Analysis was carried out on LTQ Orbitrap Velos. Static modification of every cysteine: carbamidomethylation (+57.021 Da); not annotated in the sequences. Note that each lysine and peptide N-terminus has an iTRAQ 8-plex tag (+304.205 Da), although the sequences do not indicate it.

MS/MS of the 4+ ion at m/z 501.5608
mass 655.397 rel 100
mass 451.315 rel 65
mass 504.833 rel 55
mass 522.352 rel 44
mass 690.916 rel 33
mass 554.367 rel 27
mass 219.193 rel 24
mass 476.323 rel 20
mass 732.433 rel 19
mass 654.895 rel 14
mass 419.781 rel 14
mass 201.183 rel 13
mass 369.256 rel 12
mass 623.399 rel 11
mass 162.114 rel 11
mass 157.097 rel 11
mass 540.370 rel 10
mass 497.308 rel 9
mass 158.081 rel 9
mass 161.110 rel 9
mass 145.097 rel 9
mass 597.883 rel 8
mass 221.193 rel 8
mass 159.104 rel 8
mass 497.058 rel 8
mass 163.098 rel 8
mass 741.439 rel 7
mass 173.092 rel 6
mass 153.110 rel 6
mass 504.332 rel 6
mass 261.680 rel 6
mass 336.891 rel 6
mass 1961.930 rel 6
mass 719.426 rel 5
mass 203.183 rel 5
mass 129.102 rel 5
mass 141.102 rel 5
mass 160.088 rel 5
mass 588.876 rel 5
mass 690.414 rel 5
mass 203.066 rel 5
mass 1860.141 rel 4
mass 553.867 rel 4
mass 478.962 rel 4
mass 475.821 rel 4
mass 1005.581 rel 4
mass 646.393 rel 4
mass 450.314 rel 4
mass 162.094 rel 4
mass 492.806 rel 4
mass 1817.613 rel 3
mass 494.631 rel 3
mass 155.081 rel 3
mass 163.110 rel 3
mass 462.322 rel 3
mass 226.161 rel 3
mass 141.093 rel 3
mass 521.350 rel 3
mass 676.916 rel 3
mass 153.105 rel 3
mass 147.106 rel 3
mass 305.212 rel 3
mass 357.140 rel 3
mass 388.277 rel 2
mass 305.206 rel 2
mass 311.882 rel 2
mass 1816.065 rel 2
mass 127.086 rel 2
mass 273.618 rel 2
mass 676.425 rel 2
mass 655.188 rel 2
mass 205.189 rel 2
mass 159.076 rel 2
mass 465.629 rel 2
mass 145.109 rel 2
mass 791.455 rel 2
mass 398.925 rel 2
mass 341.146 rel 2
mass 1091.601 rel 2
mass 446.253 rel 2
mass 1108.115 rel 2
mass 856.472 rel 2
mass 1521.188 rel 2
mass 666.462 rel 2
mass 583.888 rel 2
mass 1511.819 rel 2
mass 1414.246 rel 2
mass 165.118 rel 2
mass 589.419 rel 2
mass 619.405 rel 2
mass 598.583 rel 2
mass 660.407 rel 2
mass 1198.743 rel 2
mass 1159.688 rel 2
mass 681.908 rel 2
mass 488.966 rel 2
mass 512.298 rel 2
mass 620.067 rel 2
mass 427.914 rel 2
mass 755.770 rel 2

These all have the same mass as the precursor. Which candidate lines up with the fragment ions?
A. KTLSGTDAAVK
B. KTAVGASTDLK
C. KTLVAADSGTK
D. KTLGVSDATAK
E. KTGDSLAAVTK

D, i.e. KTLGVSDATAK. In terms of matched b and y ions, the counts are 5 for A, 5 for B, 6 for C, 14 for D and 6 for E.

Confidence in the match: 0.99
Fragment matches: GV-CO internal at 129.102, AT-CO internal at 145.097, AT-H2O internal at 155.081, GV internal at 157.097, AT internal at 173.092, SD internal at 203.066, y1^2+ at 226.161, y2^2+ at 261.680, whole tag at 305.212, b1^2+ at 369.256, b2^2+ at 419.781, y1 at 451.315, b3^2+ at 476.323, p-H2O^4+ at 497.058, p-H2O^4+ isotope at 497.308, b4^2+ at 504.833, y2 at 522.352, b5^2+ at 554.367, b6-H2O^2+ at 588.876, b6^2+ at 597.883, y3 at 623.399, b7-H2O^2+ at 646.393, b7^2+ at 655.397, y4-H2O at 676.425, b8-H2O^2+ at 681.908, b8^2+ at 690.916, b9-H2O^2+ at 732.433, b9^2+ at 741.439, y5-H2O at 791.455